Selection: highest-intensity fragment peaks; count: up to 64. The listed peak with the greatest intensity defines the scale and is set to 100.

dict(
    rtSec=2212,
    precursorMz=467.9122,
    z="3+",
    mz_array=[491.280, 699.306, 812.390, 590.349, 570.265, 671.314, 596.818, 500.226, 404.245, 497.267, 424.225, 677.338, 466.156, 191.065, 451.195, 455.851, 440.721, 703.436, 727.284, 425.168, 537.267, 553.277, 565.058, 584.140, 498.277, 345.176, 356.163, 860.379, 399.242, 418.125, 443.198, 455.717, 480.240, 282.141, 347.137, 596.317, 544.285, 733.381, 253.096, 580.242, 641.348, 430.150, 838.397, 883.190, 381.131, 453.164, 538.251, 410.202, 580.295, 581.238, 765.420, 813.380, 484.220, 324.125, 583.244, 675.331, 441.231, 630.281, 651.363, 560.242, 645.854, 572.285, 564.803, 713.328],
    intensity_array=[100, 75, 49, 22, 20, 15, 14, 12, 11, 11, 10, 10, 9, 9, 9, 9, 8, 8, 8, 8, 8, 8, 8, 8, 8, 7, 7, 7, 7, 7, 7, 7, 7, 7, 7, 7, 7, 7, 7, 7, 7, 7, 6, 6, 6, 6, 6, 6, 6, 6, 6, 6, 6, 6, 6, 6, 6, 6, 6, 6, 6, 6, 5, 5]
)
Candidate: FVHDAEIVSSLGK
Estimated probability: 90%
PTMs: none | Molecular formula: C63H100N16O20 | Theoretical neutral mass: 1400.7300 Da | Error: -10.8 ppm | Cleavages seen: 5 of 12 | Protein: Notchless protein homolog 1 (NLE1, Q9NVX2) | Location: 63-75 | Specificity: one end was not made by the enzyme | Order not fixed by the main ion series: F1-A5, S10-K13
Peak labels: int(SSLG) 345.176 | y4 404.245 | y5 491.280 | b5 570.265 | y6 590.349 | a6 671.314 | b6 699.306 | y7 703.436 | b7 812.390

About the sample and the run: The sample was sourced from Homo sapiens. Sample conditions: material: esophagogastric junction tissue. Enzymatic digestion was performed using trypsin. Spectra from autoflex.